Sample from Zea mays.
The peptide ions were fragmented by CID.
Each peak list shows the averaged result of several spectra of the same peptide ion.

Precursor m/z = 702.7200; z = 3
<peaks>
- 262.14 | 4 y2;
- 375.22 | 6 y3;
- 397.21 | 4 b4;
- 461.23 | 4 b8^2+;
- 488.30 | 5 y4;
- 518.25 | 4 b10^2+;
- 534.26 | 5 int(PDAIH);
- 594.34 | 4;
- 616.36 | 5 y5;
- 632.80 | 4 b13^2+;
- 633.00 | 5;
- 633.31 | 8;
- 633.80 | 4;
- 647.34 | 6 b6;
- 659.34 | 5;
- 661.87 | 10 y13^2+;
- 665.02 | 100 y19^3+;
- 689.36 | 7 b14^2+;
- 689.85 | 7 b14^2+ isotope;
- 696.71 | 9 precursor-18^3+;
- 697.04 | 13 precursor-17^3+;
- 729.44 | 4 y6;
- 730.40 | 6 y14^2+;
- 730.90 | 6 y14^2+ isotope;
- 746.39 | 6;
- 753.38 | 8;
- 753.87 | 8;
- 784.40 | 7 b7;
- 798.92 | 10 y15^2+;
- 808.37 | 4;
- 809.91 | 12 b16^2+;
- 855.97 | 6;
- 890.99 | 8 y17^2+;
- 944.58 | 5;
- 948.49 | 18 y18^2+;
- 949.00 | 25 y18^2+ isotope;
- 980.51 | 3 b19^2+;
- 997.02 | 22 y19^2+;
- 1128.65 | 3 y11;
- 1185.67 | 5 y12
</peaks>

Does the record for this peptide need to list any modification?
None to report.

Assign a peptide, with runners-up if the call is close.
IPDAIHHHGGGATLLQILDK [secure, 99%]